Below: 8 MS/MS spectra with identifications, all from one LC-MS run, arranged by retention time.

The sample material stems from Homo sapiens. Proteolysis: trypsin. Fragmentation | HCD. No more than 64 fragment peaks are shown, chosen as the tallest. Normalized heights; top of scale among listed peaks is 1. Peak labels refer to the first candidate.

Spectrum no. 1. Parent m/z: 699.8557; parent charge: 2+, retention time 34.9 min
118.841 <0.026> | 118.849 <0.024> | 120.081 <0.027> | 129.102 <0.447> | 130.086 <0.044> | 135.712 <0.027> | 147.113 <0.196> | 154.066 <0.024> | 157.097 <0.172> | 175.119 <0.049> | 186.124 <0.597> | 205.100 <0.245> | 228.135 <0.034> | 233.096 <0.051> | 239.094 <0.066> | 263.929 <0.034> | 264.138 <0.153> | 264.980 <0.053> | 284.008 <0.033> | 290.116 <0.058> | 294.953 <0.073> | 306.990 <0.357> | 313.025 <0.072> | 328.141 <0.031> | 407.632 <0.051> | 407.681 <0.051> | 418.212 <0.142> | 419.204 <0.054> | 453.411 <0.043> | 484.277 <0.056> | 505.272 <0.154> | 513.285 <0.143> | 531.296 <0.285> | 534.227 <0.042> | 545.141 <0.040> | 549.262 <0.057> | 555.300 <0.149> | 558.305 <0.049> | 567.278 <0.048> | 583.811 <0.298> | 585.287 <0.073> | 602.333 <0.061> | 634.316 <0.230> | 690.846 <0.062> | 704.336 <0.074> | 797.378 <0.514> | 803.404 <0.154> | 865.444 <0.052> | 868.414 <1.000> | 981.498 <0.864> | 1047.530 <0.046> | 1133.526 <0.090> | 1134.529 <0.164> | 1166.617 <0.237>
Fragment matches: y1 +R (175.119); y5 (505.272); y6 +E (634.316); y7 +Y (797.378); y8 +A (868.414); y9 +L (981.498); y10^2 +K (555.300); y11 +G (1166.617); y11^2 (583.811); b2 +TM (233.096); b3 +G (290.116); b4 +K (418.212); b5 +L (531.296); b6 +A (602.333); b5-H2O (513.285); a2 (205.100); p-H2O^2 (690.846); int(GV-CO) (129.102); int(GV) (157.097); int(GK) (186.124)
Putative IDs: {"TMGKLAYEGVSSR": "confident, 99%"}
Precursor mass error: -0.3 ppm | From protein: NLR family member X1 (NLRX1, Q86UT6) | Position in protein: 428-440 | Stretches of unproven order: T1-M2, G9-S12

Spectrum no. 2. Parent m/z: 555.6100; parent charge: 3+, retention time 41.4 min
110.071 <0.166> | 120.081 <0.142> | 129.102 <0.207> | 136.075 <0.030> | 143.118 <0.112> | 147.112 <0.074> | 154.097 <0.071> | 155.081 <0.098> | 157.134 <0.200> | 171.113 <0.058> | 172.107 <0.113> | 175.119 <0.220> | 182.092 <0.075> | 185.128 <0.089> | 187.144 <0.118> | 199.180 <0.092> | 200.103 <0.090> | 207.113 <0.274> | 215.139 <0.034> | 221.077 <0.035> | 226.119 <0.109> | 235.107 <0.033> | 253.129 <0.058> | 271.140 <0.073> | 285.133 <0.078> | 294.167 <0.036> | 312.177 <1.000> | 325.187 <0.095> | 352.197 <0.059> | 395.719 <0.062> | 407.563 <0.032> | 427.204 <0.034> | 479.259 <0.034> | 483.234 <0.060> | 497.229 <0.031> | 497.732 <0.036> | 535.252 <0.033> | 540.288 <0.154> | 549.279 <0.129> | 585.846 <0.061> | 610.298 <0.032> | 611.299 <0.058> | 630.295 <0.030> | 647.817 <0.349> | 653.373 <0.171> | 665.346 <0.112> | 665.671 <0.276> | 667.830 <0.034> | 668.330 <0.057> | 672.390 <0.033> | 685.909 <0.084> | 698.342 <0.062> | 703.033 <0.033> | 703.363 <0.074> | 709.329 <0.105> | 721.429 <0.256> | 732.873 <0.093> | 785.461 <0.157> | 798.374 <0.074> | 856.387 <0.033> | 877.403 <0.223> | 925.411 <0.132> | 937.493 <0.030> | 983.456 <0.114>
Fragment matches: y1 +R (175.119); y2 +H (312.177); y3 +D (427.204); y4 +L (540.288); y5 +L (653.373); y6^2 +H (395.719); y7 +F (937.493); y11^2 (647.817); y13^2 +AV (732.873); b2 +QA (200.103); b3 +A (271.140); y2-H2O (294.167); y10-H2O^2 (610.298); b2-H2O (182.092); b3-H2O (253.129); b4-H2O (352.197); b8-H2O (709.329); b9-H2O (856.387); b10-H2O^2 (497.229); b13-H2O^2 (667.830); a2 (172.107); p-H2O^3 (549.279); int(AV-CO) (143.118); int(AV) (171.113); int(FH) (285.133); int(HLLD) (479.259); H immonium (110.071); F immonium (120.081); b10-H2O^2+i (497.732); b13-H2O^2+i (668.330)
Putative IDs: {"QAAVGQGDFHLLDHR via the M+1 peak": "probable, 90%"}
From protein: Protein SCO2 homolog, mitochondrial (SCO2, O43819) | Position in protein: 96-110 | Stretches of unproven order: Q1-A2, G5-D8

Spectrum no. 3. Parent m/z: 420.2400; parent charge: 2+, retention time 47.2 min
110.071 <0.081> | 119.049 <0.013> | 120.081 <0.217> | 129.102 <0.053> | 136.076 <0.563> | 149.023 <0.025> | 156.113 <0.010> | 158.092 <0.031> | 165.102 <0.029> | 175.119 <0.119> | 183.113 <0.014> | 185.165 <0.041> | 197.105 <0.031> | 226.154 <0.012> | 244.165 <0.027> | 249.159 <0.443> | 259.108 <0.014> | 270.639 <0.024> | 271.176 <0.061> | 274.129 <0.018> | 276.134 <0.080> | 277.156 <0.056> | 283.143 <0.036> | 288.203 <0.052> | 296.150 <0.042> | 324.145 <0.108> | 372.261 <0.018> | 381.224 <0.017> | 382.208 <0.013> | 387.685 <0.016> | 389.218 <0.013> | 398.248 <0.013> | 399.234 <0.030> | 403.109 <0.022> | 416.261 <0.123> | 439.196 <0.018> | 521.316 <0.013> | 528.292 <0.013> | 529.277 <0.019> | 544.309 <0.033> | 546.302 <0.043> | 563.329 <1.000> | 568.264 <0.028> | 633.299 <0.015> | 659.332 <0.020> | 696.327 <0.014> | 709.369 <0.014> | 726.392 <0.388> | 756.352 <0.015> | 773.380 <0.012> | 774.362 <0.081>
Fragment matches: y1 +R (175.119); y2 +L (288.203); y3 +Q (416.261); y4 +F (563.329); y5 +Y (726.392); b2 +LY (277.156); y1-NH3 (158.092); y2-NH3 (271.176); y3-H2O (398.248); y3-NH3 (399.234); y4-NH3 (546.302); y5-NH3 (709.369); a2 (249.159); int(FQ) (276.134); int(FQL) (389.218); int(YFQ) (439.196); F immonium (120.081); Y immonium (136.076)
Putative IDs: {"LYFQLR": "confident, 99%"}
Precursor mass error: -5.6 ppm | Stretches of unproven order: none

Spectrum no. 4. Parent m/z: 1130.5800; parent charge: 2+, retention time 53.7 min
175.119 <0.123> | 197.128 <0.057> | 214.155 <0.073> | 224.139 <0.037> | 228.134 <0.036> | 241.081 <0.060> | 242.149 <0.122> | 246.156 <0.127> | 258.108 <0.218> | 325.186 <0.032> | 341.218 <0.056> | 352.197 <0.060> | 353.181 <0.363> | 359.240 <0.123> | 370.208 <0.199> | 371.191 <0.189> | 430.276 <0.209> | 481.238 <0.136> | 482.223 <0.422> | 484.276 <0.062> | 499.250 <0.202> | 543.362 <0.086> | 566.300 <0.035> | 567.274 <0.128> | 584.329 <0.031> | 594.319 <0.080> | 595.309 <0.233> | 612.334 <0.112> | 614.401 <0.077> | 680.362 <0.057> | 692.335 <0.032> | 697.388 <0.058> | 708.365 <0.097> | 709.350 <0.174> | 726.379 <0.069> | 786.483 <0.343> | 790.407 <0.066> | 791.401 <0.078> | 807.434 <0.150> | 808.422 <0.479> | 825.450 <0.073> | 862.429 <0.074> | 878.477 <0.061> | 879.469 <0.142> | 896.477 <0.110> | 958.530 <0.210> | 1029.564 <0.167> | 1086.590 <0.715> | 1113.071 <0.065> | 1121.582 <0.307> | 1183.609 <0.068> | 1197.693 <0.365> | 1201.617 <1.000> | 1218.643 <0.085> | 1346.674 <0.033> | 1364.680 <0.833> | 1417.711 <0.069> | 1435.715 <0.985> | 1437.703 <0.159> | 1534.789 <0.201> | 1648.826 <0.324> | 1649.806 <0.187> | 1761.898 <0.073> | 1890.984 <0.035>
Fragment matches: y1 +R (175.119); y2 +A (246.156); y3 +L (359.240); y4 +A (430.276); y5 +L (543.362); y6 +A (614.401); y8 +TA (786.483); y10 +GD (958.530); y11 +A (1029.564); y12 +G (1086.590); y13 +N(deam) (1201.617); y14 +Y (1364.680); y15 +A (1435.715); y16 +V (1534.789); y17 +N (1648.826); y18 +L (1761.898); b2 +QL (242.149); b3 +Q (370.208); b4 +E (499.250); b5 +L (612.334); b6 +N (726.379); b7 +V (825.450); b8 +A (896.477); y13-H2O (1183.609); y14-H2O (1346.674); y15-H2O (1417.711); b2-H2O (224.139); b3-H2O (352.197); b3-NH3 (353.181); b4-H2O (481.238); b4-NH3 (482.223); b5-H2O (594.319); b5-NH3 (595.309); b6-H2O (708.365); b6-NH3 (709.350); b7-H2O (807.434); b7-NH3 (808.422); b8-H2O (878.477); a2 (214.155); p-H2O^2 (1121.582); int(LN) (228.134); int(QE) (258.108); int(LQE) (371.191); int(LQEL) (484.276)
Putative IDs: {"QLQELNVAYN(deam)GAGDTAALALAR": "confident, 99%"}
Precursor mass error: -1.8 ppm | From protein: NLR family member X1 (NLRX1, Q86UT6) | Position in protein: 836-857 | Stretches of unproven order: Q1-L2, G13-D14, T15-A16

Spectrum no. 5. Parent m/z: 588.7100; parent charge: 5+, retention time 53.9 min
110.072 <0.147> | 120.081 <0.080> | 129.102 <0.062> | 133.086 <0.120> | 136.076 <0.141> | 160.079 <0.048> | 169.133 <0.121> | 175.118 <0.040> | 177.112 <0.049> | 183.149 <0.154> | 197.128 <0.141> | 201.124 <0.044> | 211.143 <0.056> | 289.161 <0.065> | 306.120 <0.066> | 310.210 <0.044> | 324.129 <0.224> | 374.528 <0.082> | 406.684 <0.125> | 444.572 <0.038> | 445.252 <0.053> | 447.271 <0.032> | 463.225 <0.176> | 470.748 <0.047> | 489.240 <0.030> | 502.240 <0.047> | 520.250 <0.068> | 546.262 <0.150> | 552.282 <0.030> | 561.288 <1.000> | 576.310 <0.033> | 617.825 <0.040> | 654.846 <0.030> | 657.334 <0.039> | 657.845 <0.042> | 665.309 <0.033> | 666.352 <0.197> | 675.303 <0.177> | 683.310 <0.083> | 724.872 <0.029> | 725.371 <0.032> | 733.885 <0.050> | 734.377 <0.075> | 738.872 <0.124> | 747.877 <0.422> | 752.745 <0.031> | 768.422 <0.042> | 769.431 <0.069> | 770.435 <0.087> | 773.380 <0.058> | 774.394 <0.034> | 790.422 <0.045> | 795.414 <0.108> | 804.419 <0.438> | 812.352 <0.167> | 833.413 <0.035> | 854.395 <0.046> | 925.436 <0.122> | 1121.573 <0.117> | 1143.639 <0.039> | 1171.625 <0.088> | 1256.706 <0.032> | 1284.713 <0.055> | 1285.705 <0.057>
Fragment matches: y1 +R (175.118); y2 +N (289.161); y4 +AE (489.240); y5 +G (546.262); y6 +E (675.303); y7 +H (812.352); y7^2 (406.684); y8 +L (925.436); y8^2 (463.225); y10 +PV (1121.573); y10^2 (561.288); y10^3 (374.528); y11^2 +I (617.825); y20^3 (752.745); b3 +EGH (324.129); b5 +PV (520.250); b6 +Y (683.310); b12^2 (666.352); b12^3 (444.572); b13^2 +Y (747.877); b14^2 +I (804.419); y10-H2O^2 (552.282); b3-H2O (306.120); b5-H2O (502.240); b6-H2O (665.309); b12-H2O^2 (657.334); b13-H2O^2 (738.872); b14-H2O^2 (795.414); int(PV-CO) (169.133); int(IP-CO) (183.149); int(PV) (197.128); int(IP) (211.143); int(IPV) (310.210); int(PVLH) (447.271); int(PVLHE) (576.310); H immonium (110.072); Y immonium (136.076)
Putative IDs: {"EGHPVYPQLRPGYIPIPVLHEGAENR via the M+1 peak": "probable, 90%"}
From protein: BAG family molecular chaperone regulator 3 (BAG3, O95817) | Position in protein: 81-106 | Stretches of unproven order: E1-H3, P4-V5, P7-G12, P17-V18, A23-E24

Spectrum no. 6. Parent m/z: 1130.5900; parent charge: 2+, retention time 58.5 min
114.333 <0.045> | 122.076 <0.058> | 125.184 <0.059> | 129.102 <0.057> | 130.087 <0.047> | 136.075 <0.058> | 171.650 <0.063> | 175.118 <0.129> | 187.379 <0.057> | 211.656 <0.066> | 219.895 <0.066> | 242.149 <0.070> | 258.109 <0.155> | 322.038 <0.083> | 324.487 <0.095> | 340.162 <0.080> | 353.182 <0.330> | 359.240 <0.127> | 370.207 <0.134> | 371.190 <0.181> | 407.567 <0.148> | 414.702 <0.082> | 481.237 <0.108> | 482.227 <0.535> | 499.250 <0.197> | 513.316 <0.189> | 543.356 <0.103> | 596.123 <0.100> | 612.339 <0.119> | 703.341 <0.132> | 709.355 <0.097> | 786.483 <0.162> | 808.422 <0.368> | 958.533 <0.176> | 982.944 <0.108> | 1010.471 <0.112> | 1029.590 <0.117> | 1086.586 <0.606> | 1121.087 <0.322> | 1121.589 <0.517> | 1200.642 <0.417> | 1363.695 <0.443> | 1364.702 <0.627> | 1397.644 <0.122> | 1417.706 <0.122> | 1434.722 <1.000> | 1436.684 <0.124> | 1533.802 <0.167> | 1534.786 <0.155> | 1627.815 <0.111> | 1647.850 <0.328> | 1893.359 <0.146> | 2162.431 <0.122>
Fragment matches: y1 +R (175.118); y3 +LA (359.240); y5 +LA (543.356); y8 +TAA (786.483); y10 +GD (958.533); y12 +GA (1086.586); y13 +N (1200.642); y14 +Y (1363.695); y15 +A (1434.722); y16 +V (1533.802); y17 +N (1647.850); b2 +QL (242.149); b3 +Q (370.207); b4 +E (499.250); b5 +L (612.339); y15-NH3 (1417.706); b3-NH3 (353.182); b4-H2O (481.237); b4-NH3 (482.227); b6-NH3 (709.355); b7-NH3 (808.422); p-H2O^2 (1121.087); p-NH3^2 (1121.589); int(QE) (258.109); int(LQE) (371.190); Y immonium (136.075); y14+i (1364.702)
Putative IDs: {"QLQELNVAYNGAGDTAALALAR via the M+1 peak": "probable, 90%"}
From protein: NLR family member X1 (NLRX1, Q86UT6) | Position in protein: 836-857 | Stretches of unproven order: Q1-L2, G11-A12, G13-D14, T15-A17, L18-A19, L20-A21

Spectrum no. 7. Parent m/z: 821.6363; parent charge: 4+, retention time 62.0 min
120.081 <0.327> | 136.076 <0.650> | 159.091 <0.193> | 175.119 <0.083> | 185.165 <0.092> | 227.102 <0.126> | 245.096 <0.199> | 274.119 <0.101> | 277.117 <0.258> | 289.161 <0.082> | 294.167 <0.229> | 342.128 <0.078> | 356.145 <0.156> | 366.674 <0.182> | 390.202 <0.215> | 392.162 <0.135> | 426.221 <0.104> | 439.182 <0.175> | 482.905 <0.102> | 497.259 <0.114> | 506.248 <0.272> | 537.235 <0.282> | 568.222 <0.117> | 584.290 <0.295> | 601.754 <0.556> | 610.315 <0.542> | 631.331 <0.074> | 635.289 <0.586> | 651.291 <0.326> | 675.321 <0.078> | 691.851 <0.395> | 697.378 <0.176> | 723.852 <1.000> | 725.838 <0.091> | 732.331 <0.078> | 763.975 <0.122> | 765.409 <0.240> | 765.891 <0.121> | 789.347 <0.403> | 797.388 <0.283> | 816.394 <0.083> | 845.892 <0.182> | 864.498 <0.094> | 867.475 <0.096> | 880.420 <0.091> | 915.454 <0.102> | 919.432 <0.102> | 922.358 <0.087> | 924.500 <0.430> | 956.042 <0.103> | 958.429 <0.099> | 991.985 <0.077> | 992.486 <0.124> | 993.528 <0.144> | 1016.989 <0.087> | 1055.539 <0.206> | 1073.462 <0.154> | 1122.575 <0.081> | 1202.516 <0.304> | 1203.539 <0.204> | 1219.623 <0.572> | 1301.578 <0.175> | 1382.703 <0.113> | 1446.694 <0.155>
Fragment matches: y1 +R (175.119); y2 +N (289.161); y3 +H (426.221); y4 +A (497.259); y5 +S (584.290); y6 +L (697.378); y8 +GL (867.475); y9 +G (924.500); y10 +M (1055.539); y12^2 +M(ox)F (675.321); y13 +P (1446.694); y13^2 (723.852); y13^3 (482.905); y14^2 +F (797.388); y17^2 +FEL (991.985); b2 +RH (294.167); b4 +PD (506.248); b5 +E (635.289); b6^2 +P (366.674); b8 +PE (958.429); b9 +D (1073.462); b9^2 (537.235); b10 +E (1202.516); b10^2 (601.754); b11 +V (1301.578); b11^2 (651.291); b13^2 +FE (789.347); b14^2 +L (845.892); b15^2 +F (919.432); y13-CH4SO (1382.703); y13-CH4SO^2 (691.851); int(EP) (227.102); int(PM(ox)) (245.096); int(FE) (277.117); int(PDE) (342.128); int(FEL) (390.202); int(FPM(ox)) (392.162); int(PDEP) (439.182); int(PPEDE) (568.222); F immonium (120.081); y17^2+i (992.486)
Putative IDs: {"RHPDEPPEDEVFELFPM(ox)FMGGLLSAHNR": "probable, 90%", "RHPDEPPEDEVFELFPMFM(ox)GGLLSAHNR": "unlikely, 5%"}
Precursor mass error: -2.0 ppm | From protein: NLR family member X1 (NLRX1, Q86UT6) | Position in protein: 609-636 | Stretches of unproven order: R1-H2, P3-D4, P7-E8, F12-E13, M17-F18, G21-L22

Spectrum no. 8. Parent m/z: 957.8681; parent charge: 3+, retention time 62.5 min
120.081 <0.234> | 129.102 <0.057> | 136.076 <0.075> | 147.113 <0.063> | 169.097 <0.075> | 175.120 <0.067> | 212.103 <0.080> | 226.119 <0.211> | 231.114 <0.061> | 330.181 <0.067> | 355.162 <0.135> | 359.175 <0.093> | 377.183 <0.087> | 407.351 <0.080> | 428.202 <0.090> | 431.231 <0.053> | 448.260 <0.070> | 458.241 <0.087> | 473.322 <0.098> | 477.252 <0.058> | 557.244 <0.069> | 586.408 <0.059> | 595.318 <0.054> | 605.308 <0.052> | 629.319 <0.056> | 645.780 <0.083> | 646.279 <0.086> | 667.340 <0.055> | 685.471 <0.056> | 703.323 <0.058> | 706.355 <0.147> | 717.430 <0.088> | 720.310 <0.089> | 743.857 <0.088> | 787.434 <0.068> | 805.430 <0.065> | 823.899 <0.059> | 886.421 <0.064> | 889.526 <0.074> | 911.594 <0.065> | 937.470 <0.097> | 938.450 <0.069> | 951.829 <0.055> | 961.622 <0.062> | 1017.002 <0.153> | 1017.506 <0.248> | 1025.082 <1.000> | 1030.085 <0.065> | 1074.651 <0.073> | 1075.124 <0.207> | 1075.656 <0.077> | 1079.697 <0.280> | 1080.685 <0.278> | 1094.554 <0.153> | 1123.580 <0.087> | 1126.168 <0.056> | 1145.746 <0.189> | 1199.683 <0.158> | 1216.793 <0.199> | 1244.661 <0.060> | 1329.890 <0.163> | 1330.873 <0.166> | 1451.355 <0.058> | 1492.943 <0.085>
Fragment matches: y1 +K (147.113); y4 +GLR (473.322); y5 +L (586.408); y6 +V (685.471); y8 +YI (961.622); y10 +AL (1145.746); y11 +A (1216.793); y13 +YL (1492.943); y18^2 (1025.082); b4 (377.183); y1-H2O (129.102); b3-H2O (212.103); b4-H2O (359.175); b5-H2O (458.241); b6-H2O (605.308); b7-H2O (706.355); b8-H2O (805.430); int(PAMQ) (428.202); int(PAMQE) (557.244); int(PAMQEY) (720.310); F immonium (120.081); Y immonium (136.076)
Putative IDs: {"AGTFVFTVPAMQEYLAALYIVLGLRK": "probable, 90%"}
Precursor mass error: +2.0 ppm | From protein: NLR family member X1 (NLRX1, Q86UT6) | Position in protein: 487-512 | Stretches of unproven order: A1-F4, V5-V8, P9-E13, Y14-L15, A17-L18, Y19-I20, G23-R25